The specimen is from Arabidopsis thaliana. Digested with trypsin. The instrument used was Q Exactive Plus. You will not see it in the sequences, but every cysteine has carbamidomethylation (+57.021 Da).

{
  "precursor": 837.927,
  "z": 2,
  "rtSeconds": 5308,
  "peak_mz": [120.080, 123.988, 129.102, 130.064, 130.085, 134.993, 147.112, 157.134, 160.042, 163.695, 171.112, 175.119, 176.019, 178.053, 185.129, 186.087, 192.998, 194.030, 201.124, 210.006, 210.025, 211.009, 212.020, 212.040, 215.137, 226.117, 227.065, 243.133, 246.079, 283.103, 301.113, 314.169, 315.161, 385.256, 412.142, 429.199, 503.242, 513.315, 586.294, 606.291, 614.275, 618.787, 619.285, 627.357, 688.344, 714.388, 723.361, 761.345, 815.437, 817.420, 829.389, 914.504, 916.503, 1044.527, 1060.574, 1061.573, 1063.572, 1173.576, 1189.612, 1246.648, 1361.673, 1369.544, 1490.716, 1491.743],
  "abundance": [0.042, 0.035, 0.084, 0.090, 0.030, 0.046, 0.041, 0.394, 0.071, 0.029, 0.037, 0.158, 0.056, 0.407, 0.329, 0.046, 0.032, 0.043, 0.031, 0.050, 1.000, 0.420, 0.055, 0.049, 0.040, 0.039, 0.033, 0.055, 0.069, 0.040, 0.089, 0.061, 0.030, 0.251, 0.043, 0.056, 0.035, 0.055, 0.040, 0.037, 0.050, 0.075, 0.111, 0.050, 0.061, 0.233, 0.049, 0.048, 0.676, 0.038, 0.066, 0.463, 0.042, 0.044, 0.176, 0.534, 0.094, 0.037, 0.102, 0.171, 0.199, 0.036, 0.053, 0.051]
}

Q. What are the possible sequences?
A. ALEDGQFVTSNQPIR
Assignment confidence: secure, 99%
Other possibilities: none in contention

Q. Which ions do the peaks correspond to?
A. 120.080 = imm. F | 157.134 = a2 | 175.119 = y1 | 185.129 = b2 | 186.087 = internal GQ | 201.124 = internal VT | 215.137 = internal LE-CO | 226.117 = internal QP | 243.133 = internal LE | 301.113 = internal DGQ | 314.169 = b3 | 385.256 = y3 | 429.199 = b4 | 513.315 = y4 | 614.275 = b6 | 627.357 = y5 | 714.388 = y6 | 761.345 = b7 | 815.437 = y7 | 914.504 = y8 | 1061.573 = y9 | 1246.648 = y11 | 1361.673 = y12 | 1490.716 = y13